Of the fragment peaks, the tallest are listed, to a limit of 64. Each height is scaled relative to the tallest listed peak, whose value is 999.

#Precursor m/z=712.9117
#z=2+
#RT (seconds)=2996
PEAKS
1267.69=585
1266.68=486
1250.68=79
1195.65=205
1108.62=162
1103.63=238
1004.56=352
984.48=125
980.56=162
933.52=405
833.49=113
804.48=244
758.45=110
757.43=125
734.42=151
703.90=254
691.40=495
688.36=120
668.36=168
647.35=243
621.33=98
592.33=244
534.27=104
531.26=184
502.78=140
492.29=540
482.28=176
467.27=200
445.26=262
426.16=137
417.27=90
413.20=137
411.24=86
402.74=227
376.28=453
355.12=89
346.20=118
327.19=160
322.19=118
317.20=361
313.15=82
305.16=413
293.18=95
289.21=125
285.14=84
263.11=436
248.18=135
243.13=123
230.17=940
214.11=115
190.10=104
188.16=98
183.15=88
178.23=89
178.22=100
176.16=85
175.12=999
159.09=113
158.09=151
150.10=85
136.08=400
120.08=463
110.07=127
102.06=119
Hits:
1. [TMT6plex]-SQFVIEAVFR: very strong
Modifications: a TMT 6/10/11-plex tag on the N-terminus
Precursor mass error: +4.4 ppm
Bond coverage: 9 of 9
Observed mass: 1423.809 Da
Stretches of unproven order: none
Annotation:
y1 +R 175.12
y2 +F 322.19
y4 +AV 492.29
y5 +E 621.33
y6 +I 734.42
y7 +V 833.49
y8 +F 980.56
y9 +Q 1108.62
b1 +[TMT6plex]-S 317.20
b2 +Q 445.26
b3 +F 592.33
b4 +V 691.40
b5 +I 804.48
b6 +E 933.52
b7 +A 1004.56
b8 +V 1103.63
y1-NH3 158.09
y2-NH3 305.16
a1 289.21
a2 417.27
parent-H2O²⁺ 703.90
internal IE 243.13
E immonium 102.06
F immonium 120.08
tag ion 230.17

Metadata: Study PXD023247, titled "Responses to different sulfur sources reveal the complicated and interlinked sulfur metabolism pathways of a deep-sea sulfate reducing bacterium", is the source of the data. The sample originates from Oceanidesulfovibrio marinus. Sample conditions: run type: fraction series; strain: CS1; material: cells. Enzyme used for proteolysis: trypsin. MS2 spectra: HCD, acquired on Q Exactive Plus.